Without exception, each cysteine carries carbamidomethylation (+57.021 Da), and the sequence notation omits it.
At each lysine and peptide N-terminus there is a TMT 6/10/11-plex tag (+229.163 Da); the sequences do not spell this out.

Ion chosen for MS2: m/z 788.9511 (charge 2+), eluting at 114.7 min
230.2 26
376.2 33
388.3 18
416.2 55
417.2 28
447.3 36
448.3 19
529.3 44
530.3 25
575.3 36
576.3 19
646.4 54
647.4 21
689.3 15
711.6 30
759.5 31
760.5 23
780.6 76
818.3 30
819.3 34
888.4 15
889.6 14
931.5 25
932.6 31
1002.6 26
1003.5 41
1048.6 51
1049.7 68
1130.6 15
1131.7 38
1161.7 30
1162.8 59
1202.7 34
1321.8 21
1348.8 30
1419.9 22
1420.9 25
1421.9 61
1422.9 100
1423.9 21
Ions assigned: 376.2 y1, 447.3 y2, 575.3 y3, 646.4 y4, 759.5 y5, 888.4 y6, 1048.6 y7, 1161.7 y8, 416.2 b1, 529.3 b2, 689.3 b3, 818.3 b4, 931.5 b5, 1002.6 b6, 1130.6 b7, 388.3 a1, 647.4 y4 M+1
Hits: {"WICELAQAK": "99%"}
Modifications: only the fixed ones
Monoisotopic mass: 1575.8849 Da
Precursor mass error: +1.8 ppm
Share of listed intensity explained: 39%
Backbone bonds with an ion: 8 of 8
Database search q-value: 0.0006
Source protein: phosphoenolpyruvate carboxykinase (GTP) (PAPYR_1883, A0ABQ8UUK3)
Taxon: Paratrimastix pyriformis

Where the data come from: The sample was prepared from Paratrimastix pyriformis. Digestion was done with trypsin. The peptide ions were fragmented by CID; the mass spectrometer was Orbitrap Fusion. Fragment m/z values are accurate only to about 0.5.